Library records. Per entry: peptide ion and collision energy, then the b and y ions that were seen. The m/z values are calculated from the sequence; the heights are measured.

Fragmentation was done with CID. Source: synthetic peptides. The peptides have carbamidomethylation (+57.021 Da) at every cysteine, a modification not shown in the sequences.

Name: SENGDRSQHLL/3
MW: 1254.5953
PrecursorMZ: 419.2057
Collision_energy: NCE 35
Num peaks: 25
132.10 19 y1
191.63 1 y3++
217.08 191 b2
245.19 18 y2
299.17 3 y5++
330.14 10 b6++
331.12 15 b3
373.66 8 b7++
377.22 23 y6++
382.24 24 y3
388.15 12 b4
434.74 9 y7++
437.69 5 b8++
463.25 135 y8++
503.17 8 b5
506.22 51 b9++
510.30 13 y4
520.27 999 y9++
562.76 199 b10++
584.79 64 y10++
597.34 4 y5
659.27 4 b6
746.31 1 b7
753.44 2 y6
874.36 1 b8

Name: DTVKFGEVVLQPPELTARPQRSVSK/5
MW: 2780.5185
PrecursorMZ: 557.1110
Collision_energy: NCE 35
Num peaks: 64
167.11 6 y3++
192.79 6 y5+++
217.08 57 b2
234.14 10 y2
235.47 34 y6+++
267.82 20 y7+++
296.16 12 b5++
316.15 46 b3
333.21 20 y3
343.54 16 y9+++
389.19 52 b7++
401.23 29 y7++
420.25 284 y4
438.73 250 b8++
444.25 303 b4
457.93 87 y12+++
479.28 98 y8++
490.28 508 y13+++
514.80 196 y9++
544.80 686 b10++
565.32 472 y15+++
565.33 472 y10++
576.35 65 y5
591.31 342 b5
603.01 610 y16+++
608.83 999 b11++
621.87 333 y11++
636.03 775 y17+++
648.34 94 b6
657.36 175 b12++
669.06 227 y18+++
686.39 305 y12++
693.38 119 b19+++
704.40 90 y6
705.89 74 b13++
712.07 71 y19+++
734.92 806 y13++
736.07 196 b20+++
770.41 103 b14++
777.38 287 b7
780.10 31 y21+++
783.44 903 y14++
801.46 57 y7
822.80 15 y22+++
826.95 21 b15++
847.47 50 y15++
850.13 65 b23+++
876.45 724 b8
877.47 372 b16++
879.14 32 b24+++
889.50 21 y24+++
953.55 5 y17++
957.56 68 y8
975.51 822 b9
1028.60 4 y9
1039.57 9 b19++
1067.60 1 y19++
1088.60 81 b10
1096.11 2 y20++
1103.60 1 b20++
1129.64 2 y10
1216.66 25 b11
1225.16 1 b22++
1274.70 1 b23++

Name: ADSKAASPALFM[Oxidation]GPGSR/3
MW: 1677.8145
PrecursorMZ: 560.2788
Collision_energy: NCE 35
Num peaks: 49
175.12 13 y1
187.07 10 b2
208.62 27 y4++
237.12 7 b5++
237.13 7 y5++
262.15 31 y2
274.10 4 b3
310.64 82 y6++
316.16 3 b7++
319.17 21 y3
364.68 31 b8++
384.18 497 y7++
400.20 89 b9++
402.20 14 b4
416.23 262 y4
440.72 228 y8++
456.74 273 b10++
473.24 999 b5
473.25 999 y5
476.24 13 y9++
524.77 231 y10++
530.28 429 b11++
544.27 145 b6
568.28 99 y11++
603.79 927 b12++
603.80 927 y12++
620.28 513 y6
631.30 107 b7
632.31 345 b13++
639.32 21 y13++
680.83 23 b14++
703.37 22 y14++
709.34 78 b15++
728.36 6 b8
746.88 80 y15++
752.86 87 b16++
767.35 523 y7
799.39 316 b9
804.40 4 y16++
880.43 70 y8
912.48 325 b10
951.47 13 y9
1048.52 1 y10
1059.55 41 b11
1135.56 2 y11
1206.58 3 b12
1206.59 3 y12
1263.60 8 b13
1492.76 1 y15